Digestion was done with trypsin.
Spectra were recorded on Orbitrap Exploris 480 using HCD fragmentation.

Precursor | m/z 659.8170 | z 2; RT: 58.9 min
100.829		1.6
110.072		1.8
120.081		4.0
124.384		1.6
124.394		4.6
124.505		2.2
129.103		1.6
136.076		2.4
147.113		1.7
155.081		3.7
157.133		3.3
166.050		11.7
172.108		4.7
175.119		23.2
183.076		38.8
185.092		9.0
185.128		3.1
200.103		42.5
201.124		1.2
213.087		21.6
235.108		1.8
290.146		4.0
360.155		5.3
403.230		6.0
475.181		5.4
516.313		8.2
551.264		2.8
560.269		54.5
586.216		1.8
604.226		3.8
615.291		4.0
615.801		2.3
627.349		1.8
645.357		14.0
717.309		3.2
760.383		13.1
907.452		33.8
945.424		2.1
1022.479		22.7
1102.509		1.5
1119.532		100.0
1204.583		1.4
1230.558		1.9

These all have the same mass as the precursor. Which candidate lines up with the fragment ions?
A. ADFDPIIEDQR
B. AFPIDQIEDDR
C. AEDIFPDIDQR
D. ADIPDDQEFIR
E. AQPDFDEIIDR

AQPDFDEIIDR (E).

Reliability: almost certain
Peak labels:
ion	m/z
y1	175.12
y2	290.15
y3	403.23
y4	516.31
y5	645.36
y6	760.38
y7	907.45
y8	1022.48
y9	1119.53
y9²⁺	560.27
b2	200.10
y5-H2O	627.35
y9-NH3	1102.51
y9-H2O²⁺	551.26
y10-NH3	1230.56
y10-H2O²⁺	615.29
b2-NH3	183.08
a2	172.11
int. PD-CO	185.09
int. PD	213.09
int. PDF	360.16
int. PDFD	475.18
int. PDFDE	604.23
int. PDFDEI	717.31
Imm-F	120.08